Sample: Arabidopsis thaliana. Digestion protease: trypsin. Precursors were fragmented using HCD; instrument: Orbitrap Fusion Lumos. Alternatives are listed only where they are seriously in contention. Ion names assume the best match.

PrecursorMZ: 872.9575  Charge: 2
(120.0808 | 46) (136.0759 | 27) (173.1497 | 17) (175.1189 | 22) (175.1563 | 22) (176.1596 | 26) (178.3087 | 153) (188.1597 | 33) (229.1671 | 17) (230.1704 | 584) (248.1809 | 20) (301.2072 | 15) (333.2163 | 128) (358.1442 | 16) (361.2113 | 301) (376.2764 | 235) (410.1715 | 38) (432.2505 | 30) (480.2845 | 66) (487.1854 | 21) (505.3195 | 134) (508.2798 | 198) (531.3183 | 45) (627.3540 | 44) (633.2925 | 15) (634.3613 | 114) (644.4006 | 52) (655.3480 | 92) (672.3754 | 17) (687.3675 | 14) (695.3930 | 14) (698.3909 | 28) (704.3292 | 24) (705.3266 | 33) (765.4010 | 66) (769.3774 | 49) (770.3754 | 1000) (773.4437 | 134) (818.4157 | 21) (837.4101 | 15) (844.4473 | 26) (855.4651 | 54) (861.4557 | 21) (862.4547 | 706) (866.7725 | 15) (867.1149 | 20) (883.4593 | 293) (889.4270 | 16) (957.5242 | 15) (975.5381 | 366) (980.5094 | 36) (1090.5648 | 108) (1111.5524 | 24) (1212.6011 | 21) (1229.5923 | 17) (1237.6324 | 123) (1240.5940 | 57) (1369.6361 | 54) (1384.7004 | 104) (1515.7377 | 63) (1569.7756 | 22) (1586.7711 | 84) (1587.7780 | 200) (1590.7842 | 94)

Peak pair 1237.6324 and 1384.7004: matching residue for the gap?
The distance between the peaks is 147.0680, which fits the residue mass of phenylalanine (F), 147.0684.

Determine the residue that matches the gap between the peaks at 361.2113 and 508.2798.
Gap of 147.0685 observed, consistent with residue mass 147.0684 for phenylalanine (F).

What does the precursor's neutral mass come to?
Applying (m/z − 1.00728) × 2 yields 1743.900 Da.

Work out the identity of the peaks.
120.0808 is imm F, 230.1704 is intact tag, 333.2163 is a1, 358.1442 is int(PME), 361.2113 is b1, 376.2764 is y1, 410.1715 is int(FFD), 480.2845 is a2, 487.1854 is int(PMEE), 505.3195 is y2, 508.2798 is b2, 627.3540 is a3, 634.3613 is y3, 655.3480 is b3, 765.4010 is y4, 770.3754 is b4, 844.4473 is y5-18, 855.4651 is a5, 862.4547 is y5, 883.4593 is b5, 957.5242 is y6-18, 975.5381 is y6, 980.5094 is b6, 1090.5648 is y7, 1111.5524 is b7, 1212.6011 is a8, 1237.6324 is y8, 1240.5940 is b8, 1369.6361 is b9, 1384.7004 is y9

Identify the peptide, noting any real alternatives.
(tmt)-MFFDLPMEEK(tmt)
How sure: high

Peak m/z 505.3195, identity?
The peak at m/z 505.3195 is y2: the last 2 residues (EK), charge 1+.

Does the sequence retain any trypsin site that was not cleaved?
No.